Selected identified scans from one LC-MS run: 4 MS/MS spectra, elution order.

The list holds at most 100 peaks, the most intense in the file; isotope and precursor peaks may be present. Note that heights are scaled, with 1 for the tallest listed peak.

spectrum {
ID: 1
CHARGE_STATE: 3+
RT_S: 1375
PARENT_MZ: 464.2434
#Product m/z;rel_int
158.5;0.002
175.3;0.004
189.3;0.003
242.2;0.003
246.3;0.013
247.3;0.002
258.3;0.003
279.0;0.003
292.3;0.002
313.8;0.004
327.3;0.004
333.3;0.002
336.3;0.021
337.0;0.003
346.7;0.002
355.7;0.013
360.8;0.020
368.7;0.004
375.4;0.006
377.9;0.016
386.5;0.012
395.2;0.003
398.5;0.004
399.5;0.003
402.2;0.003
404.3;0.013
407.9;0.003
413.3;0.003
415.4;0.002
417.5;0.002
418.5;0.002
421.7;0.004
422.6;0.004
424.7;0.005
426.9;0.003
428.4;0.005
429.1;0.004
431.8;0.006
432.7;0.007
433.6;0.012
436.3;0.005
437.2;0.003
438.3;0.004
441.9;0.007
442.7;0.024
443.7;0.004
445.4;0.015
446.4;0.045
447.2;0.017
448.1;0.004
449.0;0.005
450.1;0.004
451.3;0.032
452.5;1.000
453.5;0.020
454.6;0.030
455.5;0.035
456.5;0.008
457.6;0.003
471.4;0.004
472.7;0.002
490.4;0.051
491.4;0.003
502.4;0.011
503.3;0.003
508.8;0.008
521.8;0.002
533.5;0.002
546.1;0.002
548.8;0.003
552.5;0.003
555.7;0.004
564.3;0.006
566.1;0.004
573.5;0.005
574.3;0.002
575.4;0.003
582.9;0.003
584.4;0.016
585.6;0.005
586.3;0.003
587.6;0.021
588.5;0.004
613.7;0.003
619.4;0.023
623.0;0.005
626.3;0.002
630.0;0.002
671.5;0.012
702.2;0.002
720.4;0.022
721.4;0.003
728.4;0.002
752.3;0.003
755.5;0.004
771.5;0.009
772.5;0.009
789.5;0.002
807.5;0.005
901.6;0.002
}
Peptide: KLTQLSTEDEAR (confidence 0.90)
Formula: C57H99N17O23; Calculated mass: 1389.7100 Da; Mass error: -1.2 ppm; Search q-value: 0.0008
Fragment assignments:
* 336.3 = b6^2+
* 451.3 = b8^2+
* 490.4 = y4
* 491.4 = y4 iso1
* 619.4 = y5
* 720.4 = y6
* 721.4 = y6 iso1

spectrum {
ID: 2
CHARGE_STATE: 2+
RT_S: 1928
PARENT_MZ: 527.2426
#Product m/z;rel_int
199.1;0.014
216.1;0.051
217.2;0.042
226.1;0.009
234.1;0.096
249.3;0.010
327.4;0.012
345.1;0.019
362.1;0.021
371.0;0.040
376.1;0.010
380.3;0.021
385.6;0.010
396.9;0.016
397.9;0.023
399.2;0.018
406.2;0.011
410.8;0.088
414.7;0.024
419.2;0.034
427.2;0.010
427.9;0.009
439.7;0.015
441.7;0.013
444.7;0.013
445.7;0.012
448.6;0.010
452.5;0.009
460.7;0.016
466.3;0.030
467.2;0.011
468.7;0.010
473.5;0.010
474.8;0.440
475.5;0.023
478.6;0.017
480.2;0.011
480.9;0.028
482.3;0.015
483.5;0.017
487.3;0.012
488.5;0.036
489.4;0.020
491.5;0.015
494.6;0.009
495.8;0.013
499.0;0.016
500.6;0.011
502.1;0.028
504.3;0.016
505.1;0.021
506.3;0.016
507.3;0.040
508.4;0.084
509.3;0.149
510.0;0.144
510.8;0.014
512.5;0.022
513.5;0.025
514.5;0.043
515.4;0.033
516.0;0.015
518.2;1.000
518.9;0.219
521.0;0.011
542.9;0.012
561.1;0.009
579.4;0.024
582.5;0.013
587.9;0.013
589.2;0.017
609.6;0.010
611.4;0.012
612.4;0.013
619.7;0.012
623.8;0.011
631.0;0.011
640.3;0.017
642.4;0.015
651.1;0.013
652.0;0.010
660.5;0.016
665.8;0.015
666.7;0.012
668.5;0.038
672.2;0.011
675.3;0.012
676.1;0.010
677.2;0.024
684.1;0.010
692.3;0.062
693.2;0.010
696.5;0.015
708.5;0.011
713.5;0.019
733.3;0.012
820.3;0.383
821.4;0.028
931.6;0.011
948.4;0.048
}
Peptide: [Gln->pyro-Glu]-QMQAHLQQS (confidence 0.98)
Formula: C43H68N14O15S; Calculated mass: 1052.4709 Da; Mass error: -0.3 ppm; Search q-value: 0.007; Protein match: Mitochondrial import inner membrane translocase subunit (A0A8W8KG19); Residues: 84-92
Fragment assignments:
* 234.1 = y2
* 362.1 = y3
* 371.0 = b3
* 410.8 = b7^2+
* 474.8 = b8^2+
* 518.2 = prec-H2O^2+
* 518.9 = prec-NH3^2+
* 692.3 = b6
* 693.2 = b6 iso1
* 820.3 = b7
* 821.4 = b7 iso1
* 948.4 = b8

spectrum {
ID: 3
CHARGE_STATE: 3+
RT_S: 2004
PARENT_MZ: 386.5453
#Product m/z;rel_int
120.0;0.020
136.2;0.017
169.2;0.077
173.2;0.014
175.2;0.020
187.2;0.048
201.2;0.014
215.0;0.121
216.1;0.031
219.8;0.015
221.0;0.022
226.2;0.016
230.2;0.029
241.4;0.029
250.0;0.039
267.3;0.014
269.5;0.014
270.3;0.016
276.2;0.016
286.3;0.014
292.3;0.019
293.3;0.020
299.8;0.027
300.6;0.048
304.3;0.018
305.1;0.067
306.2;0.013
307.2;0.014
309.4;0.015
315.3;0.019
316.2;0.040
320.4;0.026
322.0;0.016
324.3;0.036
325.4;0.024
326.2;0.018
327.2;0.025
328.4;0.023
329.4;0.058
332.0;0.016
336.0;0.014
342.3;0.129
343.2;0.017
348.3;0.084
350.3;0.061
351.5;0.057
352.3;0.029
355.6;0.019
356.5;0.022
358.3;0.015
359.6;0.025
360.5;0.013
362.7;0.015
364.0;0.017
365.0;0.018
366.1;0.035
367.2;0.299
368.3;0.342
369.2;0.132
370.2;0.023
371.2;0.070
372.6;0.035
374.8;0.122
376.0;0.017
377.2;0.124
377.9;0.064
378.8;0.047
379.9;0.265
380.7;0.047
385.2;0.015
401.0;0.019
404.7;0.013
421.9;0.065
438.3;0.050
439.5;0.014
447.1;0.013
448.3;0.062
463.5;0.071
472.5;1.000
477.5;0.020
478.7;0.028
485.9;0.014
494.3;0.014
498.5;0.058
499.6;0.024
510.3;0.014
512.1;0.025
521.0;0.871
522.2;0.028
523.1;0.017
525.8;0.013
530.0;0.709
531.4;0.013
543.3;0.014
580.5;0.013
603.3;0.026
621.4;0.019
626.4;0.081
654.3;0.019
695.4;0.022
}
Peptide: VDTFSAVYKK (confidence 0.99)
Formula: C54H84N12O16; Calculated mass: 1156.6128 Da; Mass error: +1.1 ppm; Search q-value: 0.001
Fragment assignments:
* 187.2 = a2
* 215.0 = b2
* 316.2 = b3
* 348.3 = y6^2+
* 438.3 = y3
* 439.5 = y3 iso1
* 472.5 = y8^2+
* 521.0 = y9-H2O^2+
* 530.0 = y9^2+
* 695.4 = y6

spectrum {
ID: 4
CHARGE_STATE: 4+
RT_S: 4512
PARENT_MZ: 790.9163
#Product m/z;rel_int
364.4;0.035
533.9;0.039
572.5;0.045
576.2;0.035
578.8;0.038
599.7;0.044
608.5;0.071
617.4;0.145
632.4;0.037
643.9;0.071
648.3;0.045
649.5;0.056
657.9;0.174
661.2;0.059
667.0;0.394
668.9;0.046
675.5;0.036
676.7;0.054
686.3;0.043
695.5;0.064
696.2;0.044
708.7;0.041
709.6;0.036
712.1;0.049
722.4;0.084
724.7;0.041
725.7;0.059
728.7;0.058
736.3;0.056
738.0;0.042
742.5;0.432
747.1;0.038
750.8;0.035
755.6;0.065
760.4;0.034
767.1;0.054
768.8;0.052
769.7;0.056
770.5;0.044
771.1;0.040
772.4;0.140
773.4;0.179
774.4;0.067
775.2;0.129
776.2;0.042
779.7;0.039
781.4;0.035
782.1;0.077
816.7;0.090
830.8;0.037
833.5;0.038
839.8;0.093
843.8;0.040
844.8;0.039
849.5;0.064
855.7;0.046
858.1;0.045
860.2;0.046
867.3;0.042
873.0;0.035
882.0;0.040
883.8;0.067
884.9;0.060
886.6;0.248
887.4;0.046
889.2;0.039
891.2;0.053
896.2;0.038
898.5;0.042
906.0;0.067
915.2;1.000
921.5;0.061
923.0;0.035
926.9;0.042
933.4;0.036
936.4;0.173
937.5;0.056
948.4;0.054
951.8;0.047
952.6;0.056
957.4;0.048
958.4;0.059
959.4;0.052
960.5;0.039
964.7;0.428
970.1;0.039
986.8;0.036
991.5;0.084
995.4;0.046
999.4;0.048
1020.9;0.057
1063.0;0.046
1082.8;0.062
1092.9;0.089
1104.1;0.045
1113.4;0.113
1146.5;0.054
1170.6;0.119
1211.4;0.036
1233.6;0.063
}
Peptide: LHLQTEVDPSLVGGMTVTIGDKFIDM[Oxidation]SLK (confidence 0.85); else LHLQTEVDPSLVGGM[Oxidation]TVTIGDKFIDMSLK (confidence 0.10)
The peaks do not settle the modification site.
Formula: C139H230N34O45S2; Calculated mass: 3159.6196 Da; Mass error: +5.2 ppm; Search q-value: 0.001
Fragment assignments, taking the likeliest candidate:
* 617.4 = b11^2+
* 667.0 = b12^2+
* 722.4 = y6 or b6
* 775.2 = y22-H2O^3+ or y22-NH3^3+
* 839.8 = b16^2+
* 886.6 = y16^2+
* 915.2 = y17^2+
* 936.4 = b8
* 937.5 = b8 iso1
* 964.7 = y18^2+
* 1113.4 = y21^2+
* 1170.6 = y22^2+
* 1233.6 = b11

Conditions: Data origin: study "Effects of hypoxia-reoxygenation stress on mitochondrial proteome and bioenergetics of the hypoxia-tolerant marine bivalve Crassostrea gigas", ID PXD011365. The sample was prepared from Magallana gigas. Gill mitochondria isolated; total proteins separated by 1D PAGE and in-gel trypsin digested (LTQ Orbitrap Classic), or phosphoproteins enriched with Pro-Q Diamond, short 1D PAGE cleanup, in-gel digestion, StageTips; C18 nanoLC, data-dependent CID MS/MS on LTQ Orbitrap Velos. Recorded for this sample: material: gill mitochondria. Digestion: trypsin. Fragmentation used: CID. Fragment m/z values are accurate only to about 0.5.